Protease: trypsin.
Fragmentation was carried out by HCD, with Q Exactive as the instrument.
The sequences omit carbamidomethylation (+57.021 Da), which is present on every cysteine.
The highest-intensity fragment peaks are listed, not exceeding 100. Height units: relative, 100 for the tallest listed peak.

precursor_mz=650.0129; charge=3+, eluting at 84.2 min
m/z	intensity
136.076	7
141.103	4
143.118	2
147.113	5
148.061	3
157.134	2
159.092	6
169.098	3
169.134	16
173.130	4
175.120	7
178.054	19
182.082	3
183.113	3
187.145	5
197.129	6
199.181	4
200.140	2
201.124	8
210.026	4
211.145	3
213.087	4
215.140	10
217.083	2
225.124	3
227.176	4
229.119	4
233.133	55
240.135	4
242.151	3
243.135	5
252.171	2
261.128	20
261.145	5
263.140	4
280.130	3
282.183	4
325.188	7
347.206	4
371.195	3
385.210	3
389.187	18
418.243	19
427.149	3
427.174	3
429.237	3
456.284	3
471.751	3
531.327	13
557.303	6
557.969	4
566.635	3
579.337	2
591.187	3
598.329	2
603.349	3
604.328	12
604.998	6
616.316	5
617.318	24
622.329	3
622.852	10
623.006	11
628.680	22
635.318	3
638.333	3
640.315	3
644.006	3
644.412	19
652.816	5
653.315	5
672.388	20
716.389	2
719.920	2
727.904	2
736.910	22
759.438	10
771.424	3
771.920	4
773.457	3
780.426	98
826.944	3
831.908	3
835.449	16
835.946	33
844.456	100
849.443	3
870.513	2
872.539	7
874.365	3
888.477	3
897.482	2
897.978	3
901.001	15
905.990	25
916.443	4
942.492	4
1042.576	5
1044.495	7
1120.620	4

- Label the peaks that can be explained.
  175.12	y1+ +R
347.21	y3+ +AT
418.24	y4+ +A
531.33	y5+ +L
644.41	y6+ +L
759.44	y7+ +D
888.48	y8+ +E
579.34	y10++ +RL
622.85	y11++ +S
672.39	y12++ +V
736.91	y13++ +E
780.43	y14++ +S
844.46	y15++ +Q
901.00	y16++ +L
261.13	b2+ +M[+15.9949]L
389.19	b3+ +Q
652.82	b11++
727.90	y13-H2O++
771.42	y14-H2O++
835.45	y15-H2O++
835.95	y15-NH3++
197.13	b2-CH4SO+
325.19	b3-CH4SO+
233.13	a2+
628.68	prec-CH4SO+++
644.01	prec-H2O+++
199.18	int(LL-CO)
201.12	int(EV-CO)
215.14	int(LE-CO)
217.08	int(SE)
225.12	int(LE-H2O)
227.18	int(LL)
229.12	int(EV)
242.15	int(LQ)
243.14	int(LE)
653.32	b11++ isotope
771.92	y14-H2O++ isotope

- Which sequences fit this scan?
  {"M[+15.9949]LQSEVSRLEDLLAATR": "99%"}

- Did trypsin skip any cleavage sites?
  Missed cleavage count: 1; located after R8.